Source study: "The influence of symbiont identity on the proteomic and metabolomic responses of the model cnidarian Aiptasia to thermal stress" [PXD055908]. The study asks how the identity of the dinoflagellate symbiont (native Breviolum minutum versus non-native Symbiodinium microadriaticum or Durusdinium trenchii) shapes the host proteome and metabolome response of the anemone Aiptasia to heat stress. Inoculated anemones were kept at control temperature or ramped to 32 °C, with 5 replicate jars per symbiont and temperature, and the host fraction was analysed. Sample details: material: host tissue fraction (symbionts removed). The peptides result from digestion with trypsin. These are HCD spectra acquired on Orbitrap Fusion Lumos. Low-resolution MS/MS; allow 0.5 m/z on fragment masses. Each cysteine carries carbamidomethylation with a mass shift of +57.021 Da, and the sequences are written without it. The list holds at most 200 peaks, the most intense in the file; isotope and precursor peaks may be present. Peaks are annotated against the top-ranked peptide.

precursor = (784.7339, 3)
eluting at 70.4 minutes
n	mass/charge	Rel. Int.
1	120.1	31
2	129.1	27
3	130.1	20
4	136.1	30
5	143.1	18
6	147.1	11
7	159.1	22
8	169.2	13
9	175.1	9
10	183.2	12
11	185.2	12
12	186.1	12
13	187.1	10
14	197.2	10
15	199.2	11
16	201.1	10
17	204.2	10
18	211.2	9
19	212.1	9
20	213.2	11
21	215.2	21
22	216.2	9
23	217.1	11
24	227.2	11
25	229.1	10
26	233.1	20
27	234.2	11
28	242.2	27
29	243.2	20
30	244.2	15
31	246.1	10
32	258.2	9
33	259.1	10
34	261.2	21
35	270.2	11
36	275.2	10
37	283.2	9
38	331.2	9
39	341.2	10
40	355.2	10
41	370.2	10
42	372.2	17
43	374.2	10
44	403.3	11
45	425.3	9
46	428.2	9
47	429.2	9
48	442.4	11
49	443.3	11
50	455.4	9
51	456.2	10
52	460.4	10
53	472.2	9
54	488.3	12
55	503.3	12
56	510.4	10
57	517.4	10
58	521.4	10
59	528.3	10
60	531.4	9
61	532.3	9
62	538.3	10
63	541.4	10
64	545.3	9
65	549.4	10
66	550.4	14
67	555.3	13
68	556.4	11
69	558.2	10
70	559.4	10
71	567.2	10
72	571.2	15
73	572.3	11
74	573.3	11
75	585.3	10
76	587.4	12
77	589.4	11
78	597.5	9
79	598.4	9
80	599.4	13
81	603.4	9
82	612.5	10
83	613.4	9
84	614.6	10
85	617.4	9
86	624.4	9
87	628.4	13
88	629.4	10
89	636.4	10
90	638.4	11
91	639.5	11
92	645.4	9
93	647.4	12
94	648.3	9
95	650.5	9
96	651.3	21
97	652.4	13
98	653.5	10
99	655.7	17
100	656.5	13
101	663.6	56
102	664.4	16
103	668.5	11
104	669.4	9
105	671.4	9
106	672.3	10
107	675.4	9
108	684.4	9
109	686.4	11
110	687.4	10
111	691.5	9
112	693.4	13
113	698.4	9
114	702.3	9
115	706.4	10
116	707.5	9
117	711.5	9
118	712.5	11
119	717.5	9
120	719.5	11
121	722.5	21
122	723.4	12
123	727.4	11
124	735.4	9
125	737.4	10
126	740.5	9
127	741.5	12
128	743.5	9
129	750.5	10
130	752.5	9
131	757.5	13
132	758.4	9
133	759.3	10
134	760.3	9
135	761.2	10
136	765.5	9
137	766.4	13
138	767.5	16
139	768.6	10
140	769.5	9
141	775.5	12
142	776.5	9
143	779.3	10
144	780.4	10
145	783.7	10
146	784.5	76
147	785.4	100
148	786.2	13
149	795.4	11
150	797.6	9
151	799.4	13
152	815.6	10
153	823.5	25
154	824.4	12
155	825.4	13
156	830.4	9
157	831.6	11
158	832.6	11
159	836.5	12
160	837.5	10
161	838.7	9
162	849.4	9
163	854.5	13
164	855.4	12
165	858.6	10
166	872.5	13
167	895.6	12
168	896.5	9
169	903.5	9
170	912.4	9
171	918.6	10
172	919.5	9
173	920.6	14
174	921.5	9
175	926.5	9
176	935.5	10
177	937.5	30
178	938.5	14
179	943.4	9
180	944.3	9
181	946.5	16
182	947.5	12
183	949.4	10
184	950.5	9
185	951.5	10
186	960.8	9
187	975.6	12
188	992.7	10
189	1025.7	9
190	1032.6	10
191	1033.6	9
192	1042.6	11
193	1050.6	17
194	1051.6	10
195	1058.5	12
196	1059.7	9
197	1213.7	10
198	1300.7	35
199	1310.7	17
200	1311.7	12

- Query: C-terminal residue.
  K = lysine.

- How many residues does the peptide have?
  21 residues in total.

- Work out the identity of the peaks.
  120.1  imm F
937.5  y9
136.1  imm Y
129.1  y1-H2O
823.5  y8
159.1  imm W
722.5  y7
215.2  a2
651.3  y6
655.7  y12(2+)
1310.7  y12
372.2  b3
1050.6  y10
938.5  y9 isotope
599.4  b5
872.5  b7
975.6  b17(2+)
1311.7  y12 isotope
723.4  y7 isotope
824.4  y8 isotope
147.1  y1
1042.6  b9
403.3  y4
686.4  b6
1051.6  y10 isotope
275.2  y3
204.2  y2
1213.7  y11
765.5  b13(2+)
691.5  y13(2+)
532.3  y5-H2O

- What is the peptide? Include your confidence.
  IEEINSWVAPYLNTATFQAGK (very high)

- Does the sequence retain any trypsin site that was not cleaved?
  Zero missed sites.